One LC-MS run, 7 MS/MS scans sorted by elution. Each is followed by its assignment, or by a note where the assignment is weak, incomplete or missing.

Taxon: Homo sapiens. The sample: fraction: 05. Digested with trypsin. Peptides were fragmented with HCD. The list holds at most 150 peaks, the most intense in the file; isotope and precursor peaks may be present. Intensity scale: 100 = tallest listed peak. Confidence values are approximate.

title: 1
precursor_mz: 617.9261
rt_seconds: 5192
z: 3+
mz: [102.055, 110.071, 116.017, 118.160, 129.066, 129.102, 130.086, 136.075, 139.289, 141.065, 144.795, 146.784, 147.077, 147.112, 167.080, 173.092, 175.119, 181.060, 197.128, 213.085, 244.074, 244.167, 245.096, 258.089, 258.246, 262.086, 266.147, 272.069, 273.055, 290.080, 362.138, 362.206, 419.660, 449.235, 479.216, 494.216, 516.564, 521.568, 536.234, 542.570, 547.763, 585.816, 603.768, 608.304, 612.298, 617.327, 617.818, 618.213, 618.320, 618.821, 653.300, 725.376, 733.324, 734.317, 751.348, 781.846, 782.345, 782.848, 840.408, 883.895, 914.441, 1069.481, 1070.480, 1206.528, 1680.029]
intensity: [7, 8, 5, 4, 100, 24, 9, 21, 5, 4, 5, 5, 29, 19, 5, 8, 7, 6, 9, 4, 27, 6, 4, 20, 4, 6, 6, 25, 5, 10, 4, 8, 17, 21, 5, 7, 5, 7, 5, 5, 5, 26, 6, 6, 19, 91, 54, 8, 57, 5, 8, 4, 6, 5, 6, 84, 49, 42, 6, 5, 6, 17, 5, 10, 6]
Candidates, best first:
1. EC[+57.0215]PC[+57.0215]VHN[+0.9840]NDLYSSGAK (prob. 0.55)
2. EC[+57.0215]PC[+57.0215]VHNN[+0.9840]DLYSSGAK (prob. 0.45)
Positional isomers that this scan does not fully resolve.
Species: Homo sapiens; Measured neutral mass: 1850.756 Da
Labelled peaks, taking the likeliest candidate:
y1 147.112
y4 362.206
y5 449.235
y6 612.298
y7 725.376
y8 840.408
y10 1069.481
y11 1206.528
y11++ 603.768
y12++ 653.300
y13++ 733.324
y14++ 781.846
y14+++ 521.568
b2 290.080
y1-H2O 129.102
y1-NH3 130.086
y4-NH3++ 173.092
b2-H2O 272.069
a1 102.055
a2 262.086
internal GA 129.066
internal C[+57.0215]P 258.089
internal DLYS 479.216
internal PC[+57.0215]VH 494.216
H immonium 110.071
Y immonium 136.075
y14++ M+1 782.345
y14++ M+2 782.848
y10 M+1 1070.480

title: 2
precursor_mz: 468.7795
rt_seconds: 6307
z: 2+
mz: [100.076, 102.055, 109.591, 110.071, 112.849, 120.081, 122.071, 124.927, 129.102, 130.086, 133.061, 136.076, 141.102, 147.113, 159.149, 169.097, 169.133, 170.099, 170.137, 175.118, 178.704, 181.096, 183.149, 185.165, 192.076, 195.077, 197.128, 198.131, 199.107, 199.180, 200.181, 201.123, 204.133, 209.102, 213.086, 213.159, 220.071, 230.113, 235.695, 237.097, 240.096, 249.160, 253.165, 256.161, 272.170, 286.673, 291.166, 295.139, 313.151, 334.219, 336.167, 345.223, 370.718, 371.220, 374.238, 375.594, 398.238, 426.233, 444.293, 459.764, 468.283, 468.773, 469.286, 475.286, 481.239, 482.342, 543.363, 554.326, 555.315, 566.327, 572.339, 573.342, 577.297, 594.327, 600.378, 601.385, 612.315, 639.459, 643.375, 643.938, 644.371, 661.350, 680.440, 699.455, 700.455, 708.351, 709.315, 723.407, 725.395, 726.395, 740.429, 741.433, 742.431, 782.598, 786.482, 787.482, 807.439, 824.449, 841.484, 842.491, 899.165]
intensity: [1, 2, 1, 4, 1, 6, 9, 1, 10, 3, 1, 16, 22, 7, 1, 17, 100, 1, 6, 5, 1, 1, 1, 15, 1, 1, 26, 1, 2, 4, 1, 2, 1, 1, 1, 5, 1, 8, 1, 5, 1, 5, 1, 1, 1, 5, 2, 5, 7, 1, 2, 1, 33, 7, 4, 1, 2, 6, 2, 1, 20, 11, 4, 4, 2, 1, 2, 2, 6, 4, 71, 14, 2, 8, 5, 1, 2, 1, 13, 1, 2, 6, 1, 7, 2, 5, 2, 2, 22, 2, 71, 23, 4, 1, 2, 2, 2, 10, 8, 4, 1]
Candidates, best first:
1. PVPAPTNLK (prob. 0.99)
Precursor error: +0.5 ppm; Backbone bonds with an ion: 6 of 8; Species: Homo sapiens; Measured neutral mass: 935.544 Da; Stretches of unproven order: P1-V2, N7-L8
Labelled peaks:
y1 147.113
y3 374.238
y4 475.286
y5 572.339
y5++ 286.673
y6 643.375
y7 740.429
y7++ 370.718
b2 197.128
y1-H2O 129.102
y1-NH3 130.086
y5-H2O 554.326
y5-NH3 555.315
y7-NH3 723.407
a2 169.133
internal PA-CO 141.102
internal PA 169.097
internal PT-H2O 181.096
internal PT 199.107
internal PTN-H2O 295.139
internal PTN 313.151
internal PTNL 426.233
internal PAPTN 481.239
internal PAPTNL 594.327
internal PA M+1 170.099
a2 M+1 170.137
b2 M+1 198.131
y7++ M+1 371.220
y5 M+1 573.342
y7 M+1 741.433
y7 M+2 742.431

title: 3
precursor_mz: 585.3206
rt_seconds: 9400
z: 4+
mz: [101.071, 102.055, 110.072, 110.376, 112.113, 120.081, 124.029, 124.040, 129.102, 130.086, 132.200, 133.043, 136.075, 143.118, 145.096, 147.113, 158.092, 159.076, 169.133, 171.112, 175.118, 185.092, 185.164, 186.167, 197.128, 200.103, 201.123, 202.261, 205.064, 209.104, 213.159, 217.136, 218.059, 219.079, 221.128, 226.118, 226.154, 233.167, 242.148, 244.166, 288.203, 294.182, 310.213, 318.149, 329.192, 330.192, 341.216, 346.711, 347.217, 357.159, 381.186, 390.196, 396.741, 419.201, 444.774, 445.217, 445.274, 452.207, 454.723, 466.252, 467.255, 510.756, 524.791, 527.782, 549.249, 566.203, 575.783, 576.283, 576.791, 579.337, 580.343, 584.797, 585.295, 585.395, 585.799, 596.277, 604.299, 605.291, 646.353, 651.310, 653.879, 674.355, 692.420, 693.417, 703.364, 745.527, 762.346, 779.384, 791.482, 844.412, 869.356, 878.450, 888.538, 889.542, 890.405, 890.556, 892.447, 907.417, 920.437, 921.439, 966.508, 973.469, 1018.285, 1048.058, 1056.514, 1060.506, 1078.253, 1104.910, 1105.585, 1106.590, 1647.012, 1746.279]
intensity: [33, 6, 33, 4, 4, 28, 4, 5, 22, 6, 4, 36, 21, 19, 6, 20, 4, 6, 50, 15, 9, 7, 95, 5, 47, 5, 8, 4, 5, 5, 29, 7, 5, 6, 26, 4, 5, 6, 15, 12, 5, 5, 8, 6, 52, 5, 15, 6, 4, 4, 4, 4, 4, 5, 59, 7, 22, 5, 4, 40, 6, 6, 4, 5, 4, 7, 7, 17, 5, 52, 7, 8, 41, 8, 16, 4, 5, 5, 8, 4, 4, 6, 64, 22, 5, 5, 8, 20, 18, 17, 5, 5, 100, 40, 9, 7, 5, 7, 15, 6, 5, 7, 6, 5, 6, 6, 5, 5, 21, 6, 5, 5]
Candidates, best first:
1. VLQATAHAQAQLGC[+57.0215]PVIIHPGR selected as M+1 (prob. 0.75)
2. VLQATAHAQAQ[+0.9840]LGC[+57.0215]PVIIHPGR (prob. 0.10)
3. something unlisted (prob. 0.15)
The extra dalton could be deamidation or an isotope peak.
Species: Homo sapiens; Measured neutral mass: 2337.253 Da (M+1 peak)
Labelled peaks, taking the likeliest candidate:
y1 175.118
y3 329.192
y4 466.252
y5 579.337
y6 692.420
y6++ 346.711
y7 791.482
y8 888.538
y8++ 444.774
y9++ 524.791
y10 1105.585
b2 213.159
b3 341.216
y1-NH3 158.092
a2 185.164
internal LG-CO 143.118
internal PV-CO 169.133
internal LG 171.112
internal PV 197.128
internal QA 200.103
internal AH 209.104
internal GC[+57.0215] 218.059
internal LQ 242.148
internal PVI 310.213
internal C[+57.0215]PV 357.159
internal ATAH 381.186
Q immonium 101.071
H immonium 110.072
C(cam) immonium 133.043
a2 M+1 186.167
y6++ M+1 347.217
y8++ M+1 445.274
y4 M+1 467.255
y5 M+1 580.343
y6 M+1 693.417
y8 M+1 889.542
y10 M+1 1106.590

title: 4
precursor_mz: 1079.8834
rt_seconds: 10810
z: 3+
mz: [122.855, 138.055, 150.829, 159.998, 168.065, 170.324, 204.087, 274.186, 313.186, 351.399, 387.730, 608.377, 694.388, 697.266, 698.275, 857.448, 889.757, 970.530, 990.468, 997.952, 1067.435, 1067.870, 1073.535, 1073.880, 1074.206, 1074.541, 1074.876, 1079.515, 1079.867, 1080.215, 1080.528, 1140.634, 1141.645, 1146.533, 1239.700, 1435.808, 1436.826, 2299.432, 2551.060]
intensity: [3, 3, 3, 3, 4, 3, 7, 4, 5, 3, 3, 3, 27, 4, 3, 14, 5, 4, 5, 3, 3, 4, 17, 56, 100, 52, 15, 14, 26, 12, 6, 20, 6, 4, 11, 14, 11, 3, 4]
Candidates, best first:
1. QPTEEEASSKEDSAPSKPVVGIIYPPPEVR selected as M+1 (prob. 0.60)
2. something unlisted (prob. 0.40)
Measured neutral mass: 3236.628 Da (M+1 peak)
Labelled peaks:
y2 274.186
y6 694.388
y7 857.448
y8 970.530
y10 1140.634
y11 1239.700
b6-NH3 697.266
prec-H2O+++ 1073.535
internal PSK 313.186
internal PSKPVV 608.377
b6-NH3 M+1 698.275
y10 M+1 1141.645

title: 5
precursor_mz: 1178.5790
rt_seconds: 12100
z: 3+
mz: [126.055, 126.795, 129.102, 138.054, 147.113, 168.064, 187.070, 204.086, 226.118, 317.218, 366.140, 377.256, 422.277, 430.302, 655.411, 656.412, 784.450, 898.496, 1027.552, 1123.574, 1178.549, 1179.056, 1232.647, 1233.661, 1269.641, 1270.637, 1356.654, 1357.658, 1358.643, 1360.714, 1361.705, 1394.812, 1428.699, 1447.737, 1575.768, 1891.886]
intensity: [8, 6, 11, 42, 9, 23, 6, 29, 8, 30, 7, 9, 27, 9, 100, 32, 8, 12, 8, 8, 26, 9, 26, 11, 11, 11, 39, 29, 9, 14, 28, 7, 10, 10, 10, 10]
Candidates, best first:
1. KPPVPLDWAEVQSQGEETNASDQQNEPQLGLK selected as M+1 (prob. 0.85)
2. something unlisted (prob. 0.15)
Backbone bonds with an ion: 12 of 31; Species: Homo sapiens; Measured neutral mass: 3532.715 Da (M+1 peak); Stretches of unproven order: K1-V4, P5-V11, Q14-A20, D22-Q24, P27-Q28, G30-L31
Labelled peaks:
y1 147.113
y3 317.218
y4 430.302
y6 655.411
y7 784.450
y8 898.496
y11 1269.641
y12 1356.654
b4 422.277
b11 1232.647
b12 1360.714
b13 1447.737
y1-H2O 129.102
internal GE 187.070
internal PQ 226.118
y6 M+1 656.412
b11 M+1 1233.661
y11 M+1 1270.637
y12 M+1 1357.658

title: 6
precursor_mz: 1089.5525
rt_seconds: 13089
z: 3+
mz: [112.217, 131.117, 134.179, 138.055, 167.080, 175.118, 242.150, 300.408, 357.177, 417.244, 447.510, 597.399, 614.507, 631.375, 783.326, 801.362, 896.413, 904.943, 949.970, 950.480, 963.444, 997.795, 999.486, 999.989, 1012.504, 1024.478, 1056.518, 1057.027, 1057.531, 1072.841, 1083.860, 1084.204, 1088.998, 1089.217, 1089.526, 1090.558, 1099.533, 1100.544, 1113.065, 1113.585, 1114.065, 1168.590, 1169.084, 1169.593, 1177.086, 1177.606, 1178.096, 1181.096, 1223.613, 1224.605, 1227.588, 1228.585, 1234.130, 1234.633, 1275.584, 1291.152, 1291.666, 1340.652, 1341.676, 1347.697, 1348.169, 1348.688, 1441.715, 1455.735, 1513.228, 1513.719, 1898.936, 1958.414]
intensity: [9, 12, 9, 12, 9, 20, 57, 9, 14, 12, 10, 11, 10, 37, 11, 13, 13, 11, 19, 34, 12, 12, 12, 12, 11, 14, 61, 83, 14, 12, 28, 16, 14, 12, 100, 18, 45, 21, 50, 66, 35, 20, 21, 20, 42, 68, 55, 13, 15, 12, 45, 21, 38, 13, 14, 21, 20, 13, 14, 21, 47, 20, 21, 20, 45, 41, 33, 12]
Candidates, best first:
1. LQDSQNNLQ[+0.9840]INVSELQTLQSEHDTLLER (prob. 0.80)
2. LQDSQNNLQINVSELQTLQSEHDTLLER selected as M+1 (prob. 0.05)
3. something unlisted (prob. 0.15)
Species: Homo sapiens; Measured neutral mass: 3265.636 Da
Labelled peaks, taking the likeliest candidate:
y1 175.118
y3 417.244
y5 631.375
y8 1012.504
y9 1099.533
y10 1227.588
y12 1441.715
y16 1898.936
y16++ 949.970
y18++ 1056.518
y19++ 1113.065
y20++ 1177.606
y21++ 1234.130
y22++ 1291.152
y23++ 1348.169
y25++ 1455.735
y26++ 1513.228
b2 242.150
b3 357.177
y20-H2O++ 1168.590
b7-NH3 783.326
b8-NH3 896.413
b9-H2O 1024.478
prec-NH3+++ 1083.860
y16++ M+1 950.480
y18++ M+1 1057.027
y18++ M+2 1057.531
prec-NH3+++ M+1 1084.204
y9 M+1 1100.544
y20-H2O++ M+1 1169.084
y20-H2O++ M+2 1169.593
y10 M+1 1228.585
y21++ M+1 1234.633
y26++ M+1 1513.719

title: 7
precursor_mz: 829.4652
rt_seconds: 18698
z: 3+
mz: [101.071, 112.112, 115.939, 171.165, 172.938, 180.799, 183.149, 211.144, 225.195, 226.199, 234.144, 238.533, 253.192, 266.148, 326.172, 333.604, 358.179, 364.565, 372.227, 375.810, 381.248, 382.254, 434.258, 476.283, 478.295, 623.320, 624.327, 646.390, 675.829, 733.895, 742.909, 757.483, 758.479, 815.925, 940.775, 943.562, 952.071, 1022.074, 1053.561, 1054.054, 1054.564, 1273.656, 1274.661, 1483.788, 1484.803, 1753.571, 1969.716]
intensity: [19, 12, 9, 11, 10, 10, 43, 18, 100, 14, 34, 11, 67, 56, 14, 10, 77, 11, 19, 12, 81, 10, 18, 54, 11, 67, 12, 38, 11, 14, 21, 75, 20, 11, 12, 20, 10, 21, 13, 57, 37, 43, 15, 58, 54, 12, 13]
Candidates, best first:
1. [+42.0106]-LLQPPAPIMPLDTNWPLLTVSK (prob. 0.90)
Precursor error: +3.3 ppm; Backbone bonds with an ion: 6 of 21; Species: Homo sapiens; Measured neutral mass: 2485.374 Da; Stretches of unproven order: L1-M9, P10-L11, D12-N14, P16-L18, T19-V20, S21-K22
Labelled peaks:
y2 234.144
y4 434.258
y7 757.483
y8 943.562
y11 1273.656
y13 1483.788
y13-NH3++ 733.895
b4-H2O 476.283
internal PPA 266.148
internal PLD 326.172
Q immonium 101.071
y11 M+1 1274.661
y13 M+1 1484.803